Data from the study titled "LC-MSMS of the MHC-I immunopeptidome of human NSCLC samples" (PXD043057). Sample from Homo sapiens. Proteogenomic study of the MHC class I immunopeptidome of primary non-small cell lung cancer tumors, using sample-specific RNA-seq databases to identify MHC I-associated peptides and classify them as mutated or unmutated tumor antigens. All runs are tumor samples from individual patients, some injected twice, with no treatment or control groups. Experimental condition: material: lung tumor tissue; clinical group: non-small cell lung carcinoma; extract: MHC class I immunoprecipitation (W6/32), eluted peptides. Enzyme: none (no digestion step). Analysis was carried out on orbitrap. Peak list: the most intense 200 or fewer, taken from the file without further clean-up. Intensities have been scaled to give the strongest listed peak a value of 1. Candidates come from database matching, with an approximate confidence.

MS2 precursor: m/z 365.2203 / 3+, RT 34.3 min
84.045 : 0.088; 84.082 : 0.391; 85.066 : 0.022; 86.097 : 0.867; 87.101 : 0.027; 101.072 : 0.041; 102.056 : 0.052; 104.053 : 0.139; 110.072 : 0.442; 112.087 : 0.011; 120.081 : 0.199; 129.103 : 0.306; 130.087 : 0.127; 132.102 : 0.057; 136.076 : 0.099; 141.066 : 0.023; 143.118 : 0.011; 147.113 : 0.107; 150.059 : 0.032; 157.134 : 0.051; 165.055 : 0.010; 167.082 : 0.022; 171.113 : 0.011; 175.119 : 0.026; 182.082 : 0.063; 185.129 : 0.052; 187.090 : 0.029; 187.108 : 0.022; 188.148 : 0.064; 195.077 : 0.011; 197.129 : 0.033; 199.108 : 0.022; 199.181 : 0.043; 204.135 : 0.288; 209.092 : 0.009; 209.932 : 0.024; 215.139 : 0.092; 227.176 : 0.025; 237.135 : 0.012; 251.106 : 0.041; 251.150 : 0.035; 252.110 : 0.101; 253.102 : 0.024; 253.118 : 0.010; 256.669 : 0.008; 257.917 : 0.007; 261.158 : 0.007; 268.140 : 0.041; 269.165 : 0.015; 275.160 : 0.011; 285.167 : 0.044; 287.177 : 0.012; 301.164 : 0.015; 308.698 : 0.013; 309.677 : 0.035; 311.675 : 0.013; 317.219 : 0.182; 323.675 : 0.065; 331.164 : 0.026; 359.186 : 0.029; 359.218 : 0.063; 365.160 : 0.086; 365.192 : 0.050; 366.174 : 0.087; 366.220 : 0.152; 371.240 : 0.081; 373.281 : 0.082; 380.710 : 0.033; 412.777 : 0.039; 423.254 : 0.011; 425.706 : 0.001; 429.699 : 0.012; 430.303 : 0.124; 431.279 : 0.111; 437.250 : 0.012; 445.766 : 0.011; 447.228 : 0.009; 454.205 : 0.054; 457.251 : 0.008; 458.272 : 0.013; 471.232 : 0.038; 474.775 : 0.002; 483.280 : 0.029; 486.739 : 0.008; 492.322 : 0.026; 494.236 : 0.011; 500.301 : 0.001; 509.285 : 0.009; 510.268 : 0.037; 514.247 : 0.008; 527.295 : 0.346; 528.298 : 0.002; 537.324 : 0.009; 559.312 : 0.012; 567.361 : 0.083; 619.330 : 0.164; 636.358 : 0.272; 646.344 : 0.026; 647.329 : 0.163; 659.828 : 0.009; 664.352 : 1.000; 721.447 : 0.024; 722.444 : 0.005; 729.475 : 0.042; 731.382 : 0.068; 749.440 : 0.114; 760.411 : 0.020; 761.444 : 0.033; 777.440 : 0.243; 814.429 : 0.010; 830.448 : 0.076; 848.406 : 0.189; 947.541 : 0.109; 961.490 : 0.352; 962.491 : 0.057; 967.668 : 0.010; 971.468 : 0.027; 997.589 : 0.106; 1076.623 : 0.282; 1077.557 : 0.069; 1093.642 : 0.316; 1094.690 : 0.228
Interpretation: QRIEHLIGK (confidence 99%)
Modified residues: none | Protein match: Probable ATP-dependent RNA helicase DDX47 (DDX47, Q9H0S4) | Residues: 376-384 | Protein's organism: Homo sapiens | Precursor neutral mass: 1092.639 Da
Ions assigned: E-H2O immonium (84.045), K-NH3 immonium (84.082), L/I immonium (86.097), L/I immonium 13C (87.101), a1 (101.072), E immonium (102.056), H immonium (110.072), R-NH3 immonium (112.087), y1-H2O (129.103), y1-NH3 (130.087), int(IG-CO) (143.118), y1 (147.113), int(IG) (171.113), y2-NH3 (187.108), int(LI-CO) (199.181), y2 (204.135), int(LI) (227.176), int(HL) (251.150), b2-NH3 (268.140), b2 (285.167), y3 (317.219), b5-H2O++ (323.675), precursor-H2O+++ (359.218), b6-NH3++ (380.710), y4 (430.303), b7-NH3++ (437.250), b7++ (445.766), b4-H2O (509.285), b4-NH3 (510.268), b4 (527.295), b4 13C (528.298), y5 (567.361), a5 (636.358), b5-H2O (646.344), b5-NH3 (647.329), b5 (664.352), a6 (749.440), b6-NH3 (760.411), b6 (777.440), b8 (947.541)